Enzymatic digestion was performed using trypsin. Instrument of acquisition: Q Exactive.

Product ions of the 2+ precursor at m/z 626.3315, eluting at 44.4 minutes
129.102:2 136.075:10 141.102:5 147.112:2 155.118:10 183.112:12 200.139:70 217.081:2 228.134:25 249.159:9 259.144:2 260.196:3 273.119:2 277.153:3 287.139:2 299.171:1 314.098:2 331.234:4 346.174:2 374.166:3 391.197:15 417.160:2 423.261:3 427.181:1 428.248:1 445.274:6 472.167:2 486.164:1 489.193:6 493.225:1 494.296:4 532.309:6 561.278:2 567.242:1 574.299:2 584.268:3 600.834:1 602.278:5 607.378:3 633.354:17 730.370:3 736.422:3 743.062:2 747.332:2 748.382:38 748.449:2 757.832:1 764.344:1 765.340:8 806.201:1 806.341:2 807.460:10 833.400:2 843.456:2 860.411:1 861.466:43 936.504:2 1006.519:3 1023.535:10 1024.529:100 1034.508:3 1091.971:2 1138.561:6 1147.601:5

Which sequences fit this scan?
NIYIDTSNALK 99%

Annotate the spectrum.
129.102 is y1-18 | 136.075 is imm(Y) | 147.112 is y1 | 200.139 is a2 | 217.081 is int(DT) | 228.134 is b2 | 249.159 is int(IY-28) | 260.196 is y2 | 273.119 is int(SNA) | 277.153 is int(IY) | 299.171 is int(NAL) | 331.234 is y3 | 374.166 is b3-17 | 391.197 is b3 | 428.248 is y4-17 | 445.274 is y4 | 493.225 is int(YIDT) | 532.309 is y5 | 602.278 is b5-17 | 633.354 is y6 | 730.370 is y7-18 | 748.382 is y7 | 843.456 is y8-18 | 861.466 is y8 | 1006.519 is y9-18 | 1024.529 is y9